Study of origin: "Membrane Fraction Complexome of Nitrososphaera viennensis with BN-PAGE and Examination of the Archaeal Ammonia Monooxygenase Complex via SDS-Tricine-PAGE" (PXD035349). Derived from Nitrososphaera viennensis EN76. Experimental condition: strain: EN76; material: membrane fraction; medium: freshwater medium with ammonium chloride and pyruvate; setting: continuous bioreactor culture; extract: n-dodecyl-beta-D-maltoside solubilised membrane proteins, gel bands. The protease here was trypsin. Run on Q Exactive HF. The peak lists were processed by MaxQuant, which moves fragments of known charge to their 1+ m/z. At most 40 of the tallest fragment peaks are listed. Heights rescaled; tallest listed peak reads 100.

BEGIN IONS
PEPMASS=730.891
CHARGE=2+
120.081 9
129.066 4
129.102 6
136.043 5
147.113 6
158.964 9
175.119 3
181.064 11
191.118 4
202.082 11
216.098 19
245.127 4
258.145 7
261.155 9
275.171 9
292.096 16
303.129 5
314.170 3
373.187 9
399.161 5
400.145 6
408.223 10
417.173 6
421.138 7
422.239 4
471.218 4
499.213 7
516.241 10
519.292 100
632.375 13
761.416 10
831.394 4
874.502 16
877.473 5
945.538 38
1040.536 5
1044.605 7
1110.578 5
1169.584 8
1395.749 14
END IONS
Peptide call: TNSNVALEIPFQK
Estimated confidence: 0.99
PTMs: none
Formula: C65H105N17O21
Calculated mass: 1459.7671 Da
Cleavages seen: 11 of 12
Species: Nitrososphaera viennensis
Precursor neutral mass: 1459.767 Da
Stretches of unproven order: T1-N2
Identified fragments: 120.081 = F immonium, 129.102 = y1-H2O, 147.113 = y1, 202.082 = internal NS, 216.098 = b2, 245.127 = internal PF, 258.145 = y2-NH3, 275.171 = y2, 303.129 = b3, 314.170 = internal ALE, 373.187 = internal PFQ, 399.161 = b4-H2O, 400.145 = b4-NH3, 417.173 = b4, 422.239 = y3, 499.213 = b5-NH3, 516.241 = b5, 519.292 = y4, 632.375 = y5, 761.416 = y6, 874.502 = y7, 945.538 = y8, 1044.605 = y9, 1169.584 = b11-NH3